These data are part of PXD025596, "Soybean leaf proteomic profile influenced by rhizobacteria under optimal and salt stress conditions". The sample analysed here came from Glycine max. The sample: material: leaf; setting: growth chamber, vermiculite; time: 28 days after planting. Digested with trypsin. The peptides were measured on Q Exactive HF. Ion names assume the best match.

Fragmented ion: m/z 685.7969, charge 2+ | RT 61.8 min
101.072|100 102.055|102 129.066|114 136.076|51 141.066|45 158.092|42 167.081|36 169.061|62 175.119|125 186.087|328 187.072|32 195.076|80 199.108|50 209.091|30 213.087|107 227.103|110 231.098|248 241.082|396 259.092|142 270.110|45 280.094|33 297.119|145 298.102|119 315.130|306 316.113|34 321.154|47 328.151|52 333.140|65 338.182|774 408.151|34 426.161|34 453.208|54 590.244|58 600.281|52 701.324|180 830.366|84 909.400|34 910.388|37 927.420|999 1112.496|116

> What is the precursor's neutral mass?
1369.579 Da. Working: subtract the proton mass 1.00728 from the m/z, then multiply by 2.

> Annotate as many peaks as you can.
m/z 101.072: Imm-Q
m/z 102.055: a1
m/z 136.076: Imm-Y
m/z 158.092: y1-NH3
m/z 169.061: internal-EG-H2O
m/z 175.119: y1
m/z 186.087: internal-GQ
m/z 187.072: internal-EG
m/z 199.108: internal-PE-CO
m/z 209.091: internal-PE-H2O
m/z 227.103: internal-PE
m/z 231.098: a2
m/z 241.082: b2-H2O
m/z 259.092: b2
m/z 297.119: internal-EGQ-H2O
m/z 298.102: b3-H2O
m/z 315.130: internal-EGQ
m/z 316.113: b3
m/z 321.154: y2-NH3
m/z 328.151: internal-PET
m/z 338.182: y2
m/z 426.161: b4-H2O
m/z 453.208: y3
m/z 590.244: internal-PETFD
m/z 600.281: y4
m/z 701.324: y5
m/z 830.366: y6
m/z 910.388: y7-NH3
m/z 927.420: y7
m/z 1112.496: y9

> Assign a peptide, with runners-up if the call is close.
* EEGQPETFDYR | 0.99

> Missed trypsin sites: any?
No site was missed.

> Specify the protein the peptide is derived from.
inorganic diphosphatase (LOC100798544, I1M2J1), residues 57 to 67; it is shared, with other genes numbering 1.